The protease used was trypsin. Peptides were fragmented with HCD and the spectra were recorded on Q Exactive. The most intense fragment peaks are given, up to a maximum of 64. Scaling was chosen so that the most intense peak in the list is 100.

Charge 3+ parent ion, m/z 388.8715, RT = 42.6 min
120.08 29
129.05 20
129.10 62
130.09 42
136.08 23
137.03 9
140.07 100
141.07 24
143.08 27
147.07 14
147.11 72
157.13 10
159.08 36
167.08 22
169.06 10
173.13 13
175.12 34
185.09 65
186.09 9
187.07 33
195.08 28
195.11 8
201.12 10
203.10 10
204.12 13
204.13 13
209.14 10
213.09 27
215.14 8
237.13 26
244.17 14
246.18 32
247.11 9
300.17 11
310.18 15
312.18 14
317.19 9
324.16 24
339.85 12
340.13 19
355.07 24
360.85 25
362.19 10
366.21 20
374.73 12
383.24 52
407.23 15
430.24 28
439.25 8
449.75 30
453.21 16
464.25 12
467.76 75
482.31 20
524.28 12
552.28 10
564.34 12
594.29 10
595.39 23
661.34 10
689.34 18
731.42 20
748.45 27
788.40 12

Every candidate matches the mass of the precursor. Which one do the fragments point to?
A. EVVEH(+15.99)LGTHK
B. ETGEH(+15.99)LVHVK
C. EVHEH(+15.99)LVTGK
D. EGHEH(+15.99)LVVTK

Choice B (ETGEH(+15.99)LVHVK). How many b and y ions does each candidate match? 2 for A, 9 for B, 2 for C and 2 for D.

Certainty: highly likely, 90%
Labelled peaks:
y(1)-18	129.10
y(1)-17	130.09
y(1)	147.11
a(2)	203.10
b(2)-18	213.09
y(2)	246.18
y(8)^3+	312.18
internal-GEH(+15.99)	340.13
y(3)-17	366.21
y(6)^2+	374.73
y(3)	383.24
y(7)-18^2+	430.24
y(7)^2+	439.25
internal-GEH(+15.99)L	453.21
y(8)^2+	467.76
y(4)	482.31
y(5)	595.39
y(6)-17	731.42
y(6)	748.45